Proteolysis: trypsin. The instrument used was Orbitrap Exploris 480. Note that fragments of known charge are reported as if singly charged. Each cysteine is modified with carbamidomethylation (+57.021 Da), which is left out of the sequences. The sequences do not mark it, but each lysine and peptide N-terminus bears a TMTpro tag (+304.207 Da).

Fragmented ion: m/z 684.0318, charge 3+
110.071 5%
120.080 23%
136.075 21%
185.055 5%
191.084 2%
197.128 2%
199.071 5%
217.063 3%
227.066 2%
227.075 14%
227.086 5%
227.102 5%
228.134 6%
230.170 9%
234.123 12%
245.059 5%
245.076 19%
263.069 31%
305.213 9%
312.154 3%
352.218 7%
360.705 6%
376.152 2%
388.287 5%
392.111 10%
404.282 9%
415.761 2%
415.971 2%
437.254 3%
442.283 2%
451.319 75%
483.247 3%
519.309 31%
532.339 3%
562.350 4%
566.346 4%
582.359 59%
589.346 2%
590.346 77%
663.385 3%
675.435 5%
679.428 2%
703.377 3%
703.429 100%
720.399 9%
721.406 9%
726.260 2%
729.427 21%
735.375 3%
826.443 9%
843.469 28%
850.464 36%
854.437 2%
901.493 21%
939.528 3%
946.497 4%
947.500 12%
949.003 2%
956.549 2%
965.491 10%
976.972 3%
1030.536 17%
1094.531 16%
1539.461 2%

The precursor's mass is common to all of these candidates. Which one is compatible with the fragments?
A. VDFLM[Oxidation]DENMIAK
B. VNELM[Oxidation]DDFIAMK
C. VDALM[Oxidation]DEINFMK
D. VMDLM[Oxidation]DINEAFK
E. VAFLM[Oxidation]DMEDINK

C, i.e. VDALM[Oxidation]DEINFMK. How many b and y ions match? 3 for A, 3 for B, 12 for C, 2 for D and 2 for E.

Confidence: high, 99%
Ion assignments: 120.080 -> Imm-F | 227.066 -> int. DE-H2O | 228.134 -> int. IN | 245.076 -> int. DE | 263.069 -> int. M[Oxidation]D | 305.213 -> intact tag | 376.152 -> int. LM[Oxidation]D | 392.111 -> int. M[Oxidation]DE | 404.282 -> b1 | 451.319 -> y1 | 519.309 -> b2 | 562.350 -> a3 | 582.359 -> y2 | 590.346 -> b3 | 675.435 -> a4 | 703.429 -> b4 | 729.427 -> y3 | 826.443 -> y4-NH3 | 843.469 -> y4 | 850.464 -> b5 | 901.493 -> b6-CH4SO | 939.528 -> y5-NH3 | 956.549 -> y5 | 965.491 -> b6 | 1030.536 -> b7-CH4SO | 1094.531 -> b7